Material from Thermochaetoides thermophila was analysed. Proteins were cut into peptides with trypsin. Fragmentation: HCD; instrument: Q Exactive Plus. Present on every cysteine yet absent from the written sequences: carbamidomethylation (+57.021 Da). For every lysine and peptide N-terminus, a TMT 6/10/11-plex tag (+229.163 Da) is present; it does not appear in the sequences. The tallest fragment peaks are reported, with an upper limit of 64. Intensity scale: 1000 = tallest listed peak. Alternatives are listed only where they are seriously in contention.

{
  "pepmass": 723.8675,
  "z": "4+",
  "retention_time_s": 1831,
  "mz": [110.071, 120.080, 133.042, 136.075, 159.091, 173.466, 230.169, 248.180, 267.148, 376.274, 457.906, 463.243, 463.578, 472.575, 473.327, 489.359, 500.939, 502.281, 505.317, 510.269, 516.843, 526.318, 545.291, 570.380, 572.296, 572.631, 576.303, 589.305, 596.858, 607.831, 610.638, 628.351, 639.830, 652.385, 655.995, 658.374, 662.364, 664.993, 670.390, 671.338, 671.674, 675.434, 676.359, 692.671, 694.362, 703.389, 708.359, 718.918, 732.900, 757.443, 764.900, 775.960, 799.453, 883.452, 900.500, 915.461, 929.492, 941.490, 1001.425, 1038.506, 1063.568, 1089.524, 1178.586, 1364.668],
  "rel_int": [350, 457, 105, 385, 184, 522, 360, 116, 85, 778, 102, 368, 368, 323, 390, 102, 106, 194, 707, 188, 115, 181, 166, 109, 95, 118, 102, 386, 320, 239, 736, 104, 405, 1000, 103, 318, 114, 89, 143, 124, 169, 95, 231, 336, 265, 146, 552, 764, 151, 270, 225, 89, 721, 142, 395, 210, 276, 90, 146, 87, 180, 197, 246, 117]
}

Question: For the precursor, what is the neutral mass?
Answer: A neutral mass of 2891.441 Da follows from (m/z − 1.00728) × 4.

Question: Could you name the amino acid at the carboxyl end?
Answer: It is lysine (K).

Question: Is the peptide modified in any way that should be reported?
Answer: Yes. Mods: oxidation on M5.

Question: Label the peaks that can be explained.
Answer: y3 (652.385), y1 (376.274), b10 3+ (610.638), y4 (799.453), y2 (505.317), b7 2+ (708.359), F immonium (120.080), b6 2+ (639.830), y5 (900.500), Y immonium (136.075), cleaved tag (230.169), H immonium (110.071), b7 3+ (472.575), y7 (1178.586), b8 2+ (764.900), b10 2+ (915.461), b4 2+ (502.281), b8 3+ (510.269), W immonium (159.091), y6 (1063.568), b9 3+ 13C (572.631), y8 (1364.668), b9 3+ (572.296), b11 3+ (664.993), b12-H2O 2+ (1038.506)

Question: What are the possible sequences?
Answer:
  KWDDM[+15.9949]QHLWDYTFFEK	0.99

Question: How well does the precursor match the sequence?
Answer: Taking 723.8713 as the calculated m/z, the error equals -5.3 ppm.